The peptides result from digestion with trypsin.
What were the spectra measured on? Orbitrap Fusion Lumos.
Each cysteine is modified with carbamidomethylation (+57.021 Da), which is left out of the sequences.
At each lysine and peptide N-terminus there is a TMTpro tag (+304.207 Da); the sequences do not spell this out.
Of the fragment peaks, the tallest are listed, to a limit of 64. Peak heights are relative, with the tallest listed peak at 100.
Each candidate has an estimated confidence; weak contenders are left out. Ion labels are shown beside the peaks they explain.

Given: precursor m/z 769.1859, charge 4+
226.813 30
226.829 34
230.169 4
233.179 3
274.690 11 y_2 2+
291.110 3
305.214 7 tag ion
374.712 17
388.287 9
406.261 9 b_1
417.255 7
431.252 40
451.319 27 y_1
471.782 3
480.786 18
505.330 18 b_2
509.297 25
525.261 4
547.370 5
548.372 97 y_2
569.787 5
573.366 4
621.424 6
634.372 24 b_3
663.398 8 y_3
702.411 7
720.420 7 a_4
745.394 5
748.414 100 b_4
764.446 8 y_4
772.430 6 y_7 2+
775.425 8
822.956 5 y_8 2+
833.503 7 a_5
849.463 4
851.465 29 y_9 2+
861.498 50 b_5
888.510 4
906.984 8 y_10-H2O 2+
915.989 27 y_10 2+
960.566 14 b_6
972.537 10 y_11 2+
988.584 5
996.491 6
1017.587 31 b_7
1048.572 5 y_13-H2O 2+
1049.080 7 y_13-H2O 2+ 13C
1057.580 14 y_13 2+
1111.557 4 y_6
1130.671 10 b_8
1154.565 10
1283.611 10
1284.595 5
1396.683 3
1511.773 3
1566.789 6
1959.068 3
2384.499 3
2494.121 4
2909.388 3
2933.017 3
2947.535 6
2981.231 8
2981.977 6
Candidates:
1) TVENIVGLIEGTKEW[Dioxidation]TDPK 0.90
Molecular formula: C119[13C]21H228N26[15N]6O43; Calculated monoisotopic mass: 3072.7165 Da; Intensity explained: 62%; Cleavages seen: 17 of 18; Protein: Peptidyl-prolyl cis-trans isomerase (ppiA, Q6MRB4); Protein's organism: Bdellovibrio bacteriovorus